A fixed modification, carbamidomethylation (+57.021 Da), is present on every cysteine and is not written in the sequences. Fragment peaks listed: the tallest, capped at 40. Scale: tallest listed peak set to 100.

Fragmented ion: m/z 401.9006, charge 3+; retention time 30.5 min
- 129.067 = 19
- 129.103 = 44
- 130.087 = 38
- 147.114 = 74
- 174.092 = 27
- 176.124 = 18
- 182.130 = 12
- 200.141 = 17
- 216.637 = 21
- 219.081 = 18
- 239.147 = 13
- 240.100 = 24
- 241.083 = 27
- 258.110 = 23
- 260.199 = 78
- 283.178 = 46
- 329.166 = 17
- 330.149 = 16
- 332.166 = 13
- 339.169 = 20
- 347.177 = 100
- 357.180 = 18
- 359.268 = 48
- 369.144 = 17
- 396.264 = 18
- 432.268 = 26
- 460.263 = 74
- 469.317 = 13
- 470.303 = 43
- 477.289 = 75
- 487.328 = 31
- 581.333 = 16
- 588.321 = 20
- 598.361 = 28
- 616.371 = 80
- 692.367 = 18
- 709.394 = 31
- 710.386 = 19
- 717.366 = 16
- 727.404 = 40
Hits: {"KAM(+15.99)LQEQVLK": "99%"}
Mods: oxidation on M3
Formula: C52H94N14O16S
Theoretical neutral mass: 1202.6693 Da
Explained intensity: 79%
Backbone bonds with an ion: 8 of 9
Residues the ladder does not order: K1-A2
Interpreted peaks:
- 129.067 = 19 (?)
- 129.103 = 44 (y(1)-H2O)
- 130.087 = 38 (y(1)-NH3)
- 147.114 = 74 (y(1))
- 174.092 = 27 (b(3)²⁺)
- 176.124 = 18 (?)
- 182.130 = 12 (b(2)-H2O)
- 200.141 = 17 (b(2))
- 216.637 = 21 (?)
- 219.081 = 18 (int. AM(+15.99))
- 239.147 = 13 (?)
- 240.100 = 24 (int. QE-H2O)
- 241.083 = 27 (?)
- 258.110 = 23 (int. QE)
- 260.199 = 78 (y(2))
- 283.178 = 46 (b(3)-CH4SO)
- 329.166 = 17 (b(3)-H2O)
- 330.149 = 16 (b(3)-NH3)
- 332.166 = 13 (int. AM(+15.99)L)
- 339.169 = 20 (int. EQV-H2O)
- 347.177 = 100 (b(3))
- 357.180 = 18 (int. EQV)
- 359.268 = 48 (y(3))
- 369.144 = 17 (?)
- 396.264 = 18 (b(4)-CH4SO)
- 432.268 = 26 (a(4))
- 460.263 = 74 (b(4))
- 469.317 = 13 (y(4)-H2O)
- 470.303 = 43 (y(4)-NH3)
- 477.289 = 75 (?)
- 487.328 = 31 (y(4))
- 581.333 = 16 (?)
- 588.321 = 20 (b(5))
- 598.361 = 28 (y(5)-H2O)
- 616.371 = 80 (y(5))
- 692.367 = 18 (?)
- 709.394 = 31 (?)
- 710.386 = 19 (?)
- 717.366 = 16 (b(6))
- 727.404 = 40 (y(6)-NH3)

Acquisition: The biological material was derived from Homo sapiens. The protein sample was treated with trypsin for digestion. Fragmented using HCD.